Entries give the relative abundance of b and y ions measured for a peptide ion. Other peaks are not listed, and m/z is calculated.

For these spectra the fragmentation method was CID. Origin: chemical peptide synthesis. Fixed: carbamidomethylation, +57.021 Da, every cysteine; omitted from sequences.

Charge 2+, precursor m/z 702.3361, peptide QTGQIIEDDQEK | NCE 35
287.135	6	b3
404.214	3	y3
415.194	3	b4
519.241	15	y4
528.278	6	b5
634.268	30	y5
641.362	6	b6
763.310	100	y6
876.395	97	y7
885.431	3	b8
989.479	33	y8
1174.559	15	y10

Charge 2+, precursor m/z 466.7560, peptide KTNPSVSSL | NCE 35
219.134	23	y2
230.150	5	b2
306.166	53	y3
314.177	1	b6++
344.193	36	b3
357.693	3	b7++
401.209	9	b8++
405.234	9	y4
441.246	3	b4
492.266	3	y5
528.278	11	b5
589.319	49	y6
627.346	100	b6
703.362	8	y7
714.378	34	b7
801.410	38	b8

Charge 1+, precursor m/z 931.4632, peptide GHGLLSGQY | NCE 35
310.140	1	y2
365.193	8	b4
367.161	2	y3
454.193	4	y4
478.277	38	b5
565.309	28	b6
567.277	9	y5
622.331	14	b7
680.361	4	y6
737.383	19	y7
750.389	100	b8
874.442	3	y8

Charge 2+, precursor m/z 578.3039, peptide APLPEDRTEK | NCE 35
169.097	3	b2
276.155	2	y2
282.181	13	b3
377.203	1	y3
437.717	34	y7++
494.259	41	y8++
505.251	8	b9++
508.277	3	b5
533.304	20	y4
542.785	26	y9++
623.304	11	b6
648.331	9	y5
777.374	3	y6
779.405	1	b7
874.427	100	y7
880.452	3	b8
987.511	11	y8
1009.495	11	b9

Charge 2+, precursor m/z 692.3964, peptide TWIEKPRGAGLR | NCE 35
288.203	38	y2
315.196	1	y6++
345.224	3	y3
363.722	4	y7++
401.218	10	b3
416.262	3	y4
427.770	100	y8++
456.259	3	b7++
473.283	24	y5
484.769	1	b8++
492.291	7	y9++
530.261	6	b4
548.799	14	b10++
605.341	6	b11++
629.384	3	y6
641.873	11	y11++
726.437	19	y7
854.532	6	y8
911.510	12	b7
968.531	3	b8
983.574	7	y9
1039.568	3	b9
1096.590	6	b10
1209.674	28	b11

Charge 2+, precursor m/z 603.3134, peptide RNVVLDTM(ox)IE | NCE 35
261.145	16	y2
370.220	7	b3
399.727	2	b7++
408.180	7	y3
469.288	25	b4
473.245	24	b8++
509.228	13	y4
529.787	100	b9++
582.372	35	b5
624.255	16	y5
697.399	19	b6
737.339	19	y6
798.447	12	b7
836.407	6	y7
945.482	65	b8
1058.566	19	b9

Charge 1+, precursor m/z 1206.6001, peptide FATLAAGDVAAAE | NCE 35
504.282	1	b5
575.267	5	y6
632.340	7	b7
703.326	16	y8
747.367	12	b8
774.363	15	y9
846.436	37	b9
887.447	12	y10
917.473	48	b10
988.510	83	b11
1059.547	100	b12

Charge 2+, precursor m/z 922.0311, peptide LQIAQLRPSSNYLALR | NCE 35
355.234	7	b3
359.240	3	y3
426.271	5	b4
462.251	2	y8++
472.324	2	y4
504.303	2	b9++
510.777	2	y9++
547.819	2	b10++
554.330	4	b5
588.828	5	y10++
604.841	2	b11++
635.388	6	y5
645.370	6	y11++
667.414	4	b6
686.373	9	b12++
709.399	4	y12++
742.915	4	b13++
744.918	7	y13++
749.430	4	y6
778.433	7	b14++
801.460	11	y14++
823.515	35	b7
834.975	3	b15++
836.462	6	y7
865.489	6	y15++
1007.600	4	b9
1020.547	100	y9
1094.632	4	b10
1176.648	2	y10
1208.675	9	b11
1289.732	1	y11
1371.738	8	b12
1484.822	10	b13
1488.828	1	y13
1555.859	10	b14
1668.943	25	b15

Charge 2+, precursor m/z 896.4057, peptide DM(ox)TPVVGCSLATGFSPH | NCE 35
253.130	1	y2
263.070	3	b2
340.162	12	y3
364.117	8	b3
461.170	1	b4
487.230	3	y4
544.251	20	y5
560.238	7	b5
616.790	2	y12++
645.299	25	y6
659.307	12	b6
666.324	2	y13++
714.851	36	y14++
716.336	23	y7
765.375	26	y15++
829.420	13	y8
838.892	8	y16++
876.359	11	b8
916.452	14	y9
963.391	3	b9
1076.483	20	y10
1133.504	100	y11
1147.512	12	b11
1232.573	37	y12
1248.560	12	b12
1305.581	2	b13
1331.641	2	y13
1428.694	30	y14
1452.650	18	b14
1529.742	3	y15
1539.682	5	b15
1636.734	1	b16